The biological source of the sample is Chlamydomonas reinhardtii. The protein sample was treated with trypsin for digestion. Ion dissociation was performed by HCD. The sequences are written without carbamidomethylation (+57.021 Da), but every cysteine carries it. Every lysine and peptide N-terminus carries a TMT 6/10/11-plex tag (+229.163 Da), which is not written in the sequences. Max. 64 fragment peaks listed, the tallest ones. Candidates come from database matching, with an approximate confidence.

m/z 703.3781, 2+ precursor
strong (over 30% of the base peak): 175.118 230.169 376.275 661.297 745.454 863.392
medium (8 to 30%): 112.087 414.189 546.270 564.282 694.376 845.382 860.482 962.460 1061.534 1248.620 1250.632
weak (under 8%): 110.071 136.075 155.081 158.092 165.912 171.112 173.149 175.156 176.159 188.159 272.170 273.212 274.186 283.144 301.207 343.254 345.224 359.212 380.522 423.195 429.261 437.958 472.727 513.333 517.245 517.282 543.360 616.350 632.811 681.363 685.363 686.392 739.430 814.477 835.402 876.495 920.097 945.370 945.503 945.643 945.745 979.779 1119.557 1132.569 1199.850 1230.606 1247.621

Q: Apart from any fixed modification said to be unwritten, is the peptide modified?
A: Yes. Reportable: deamidation on N5.

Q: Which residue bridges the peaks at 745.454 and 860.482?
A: The gap comes to 115.028. The residue that fits is asparagine (N) with deamidation, residue mass 115.027.

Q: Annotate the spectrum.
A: 175.12 [y1]; 274.19 [y2]; 345.22 [y3]; 543.36 [y5]; 745.45 [y7]; 860.48 [y8]; 1119.56 [y11]; 546.27 [b4]; 661.30 [b5]; 863.39 [b7]; 962.46 [b8]; 1061.53 [b9]; 1132.57 [b10]; 158.09 [y1-NH3]; 845.38 [b7-H2O]; 835.40 [a7]; 694.38 [precursor-H2O++]; 171.11 [int(VA)]; 112.09 [immonium R-NH3]; 230.17 [cleaved tag]

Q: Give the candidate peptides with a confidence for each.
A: GSGDN(deam)TTVVAVR (confidence 0.99)

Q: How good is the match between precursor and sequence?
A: Calculation gives m/z 703.3779, hence an error of +0.3 ppm.

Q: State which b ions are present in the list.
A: b4, b5, b7, b8, b9 and b10.

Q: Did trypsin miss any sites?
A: No.